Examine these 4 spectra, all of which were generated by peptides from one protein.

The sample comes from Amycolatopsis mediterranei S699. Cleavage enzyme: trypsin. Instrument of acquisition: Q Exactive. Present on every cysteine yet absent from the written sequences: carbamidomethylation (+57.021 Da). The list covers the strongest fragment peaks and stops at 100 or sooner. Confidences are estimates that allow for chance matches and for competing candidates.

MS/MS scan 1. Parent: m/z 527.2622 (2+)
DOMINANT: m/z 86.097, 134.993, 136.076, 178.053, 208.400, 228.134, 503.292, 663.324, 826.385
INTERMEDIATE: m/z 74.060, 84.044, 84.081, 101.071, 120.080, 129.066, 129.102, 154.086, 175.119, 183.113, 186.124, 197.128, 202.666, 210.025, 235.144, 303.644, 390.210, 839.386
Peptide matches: {"GAVYCLSQR": 0.99}
Identified fragments:
y1 +R: 175.12
y3 +SQ: 390.21
y4 +L: 503.29
y5 +C: 663.32
y6 +Y: 826.39
b2 +GA: 129.07
b3 +V: 228.13
a2: 101.07
Imm-Q-NH3: 84.04
Imm-L/I: 86.10
Imm-Y: 136.08

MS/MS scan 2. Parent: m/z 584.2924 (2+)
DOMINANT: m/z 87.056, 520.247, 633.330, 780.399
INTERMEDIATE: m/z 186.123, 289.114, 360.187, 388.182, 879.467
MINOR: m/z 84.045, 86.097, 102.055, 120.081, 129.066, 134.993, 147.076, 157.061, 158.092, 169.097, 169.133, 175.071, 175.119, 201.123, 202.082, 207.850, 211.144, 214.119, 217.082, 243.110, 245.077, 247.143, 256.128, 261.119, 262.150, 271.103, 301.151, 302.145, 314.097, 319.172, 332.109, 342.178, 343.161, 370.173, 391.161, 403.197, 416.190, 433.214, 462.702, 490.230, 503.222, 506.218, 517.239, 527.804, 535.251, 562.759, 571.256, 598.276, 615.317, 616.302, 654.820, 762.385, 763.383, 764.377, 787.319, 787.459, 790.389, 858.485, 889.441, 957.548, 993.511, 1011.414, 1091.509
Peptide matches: {"SSNVFLSNGSR": 0.99}
Identified fragments:
y1 +R: 175.12
y2 +S: 262.15
y3 +G: 319.17
y4 +N: 433.21
y5 +S: 520.25
y6 +L: 633.33
y7 +F: 780.40
y8 +V: 879.47
y9 +N: 993.51
b2 +SS: 175.07
b3 +N: 289.11
b4 +V: 388.18
b5 +F: 535.25
y1-NH3: 158.09
y3-NH3: 302.15
y4-NH3: 416.19
y5-NH3: 503.22
y6-H2O: 615.32
y6-NH3: 616.30
y7-H2O: 762.39
b2-H2O: 157.06
b3-H2O: 271.10
b4-H2O: 370.17
b5-H2O: 517.24
a2: 147.08
a3: 261.12
a4: 360.19
NV-CO internal: 186.12
LS internal: 201.12
SN internal: 202.08
NV internal: 214.12
VF internal: 247.14
SNV internal: 301.15
Imm-L/I: 86.10
Imm-N: 87.06
Imm-F: 120.08

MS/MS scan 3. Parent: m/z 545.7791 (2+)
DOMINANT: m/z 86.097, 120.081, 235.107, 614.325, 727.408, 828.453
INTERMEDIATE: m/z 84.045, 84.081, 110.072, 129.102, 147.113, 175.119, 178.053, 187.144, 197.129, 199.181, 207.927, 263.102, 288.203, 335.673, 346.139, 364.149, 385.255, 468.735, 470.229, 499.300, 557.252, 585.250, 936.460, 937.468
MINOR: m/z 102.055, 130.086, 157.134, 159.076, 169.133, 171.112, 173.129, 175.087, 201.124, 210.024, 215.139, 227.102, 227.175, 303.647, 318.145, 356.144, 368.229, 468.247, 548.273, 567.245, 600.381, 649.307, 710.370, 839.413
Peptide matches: {"DFTLDNPIR": 0.99}
Identified fragments:
y1 +R: 175.12
y2 +I: 288.20
y3 +P: 385.26
y4 +N: 499.30
y5 +D: 614.33
y6 +L: 727.41
y7 +T: 828.45
b2 +DF: 263.10
b3 +T: 364.15
y3-NH3: 368.23
b3-H2O: 346.14
a2: 235.11
TL-CO internal: 187.14
TL-H2O internal: 197.13
TL internal: 215.14
Imm-L/I: 86.10
Imm-F: 120.08

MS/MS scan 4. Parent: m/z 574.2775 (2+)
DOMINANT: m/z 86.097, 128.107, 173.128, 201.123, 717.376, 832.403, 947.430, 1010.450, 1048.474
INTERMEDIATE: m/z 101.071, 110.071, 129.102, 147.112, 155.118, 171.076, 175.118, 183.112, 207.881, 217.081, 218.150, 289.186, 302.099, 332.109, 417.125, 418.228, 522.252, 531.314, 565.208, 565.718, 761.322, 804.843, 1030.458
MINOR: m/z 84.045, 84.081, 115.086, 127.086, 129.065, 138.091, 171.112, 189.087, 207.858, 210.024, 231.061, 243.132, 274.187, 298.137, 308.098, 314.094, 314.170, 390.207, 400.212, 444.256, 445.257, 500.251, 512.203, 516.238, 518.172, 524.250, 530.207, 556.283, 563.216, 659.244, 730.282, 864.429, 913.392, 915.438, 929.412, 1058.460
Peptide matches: {"VTDDGEIEAAK": 0.99}
Identified fragments:
y1 +K: 147.11
y2 +A: 218.15
y3 +A: 289.19
y4 +E: 418.23
y5 +I: 531.31
y7 +GE: 717.38
y8 +D: 832.40
y9 +D: 947.43
y10 +T: 1048.47
b2 +VT: 201.12
y1-H2O: 129.10
y9-H2O: 929.41
y10-H2O: 1030.46
b2-H2O: 183.11
b3-H2O: 298.14
a2: 173.13
TD-CO internal: 189.09
TD internal: 217.08
DD internal: 231.06
EI internal: 243.13
DGE internal: 302.10
IEA internal: 314.17
TDD internal: 332.11
DDGE internal: 417.13
Imm-E-H2O: 84.05
Imm-K-NH3: 84.08
Imm-L/I: 86.10

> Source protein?
Pup--protein ligase (pafA, A0A9R0NZE2).

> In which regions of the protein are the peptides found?
SSNVFLSNGSR (43-53), GAVYCLSQR (163-171), DFTLDNPIR (242-250), VTDDGEIEAAK (379-389).

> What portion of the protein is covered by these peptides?
They account for 40 of the protein's 452 residues (9%).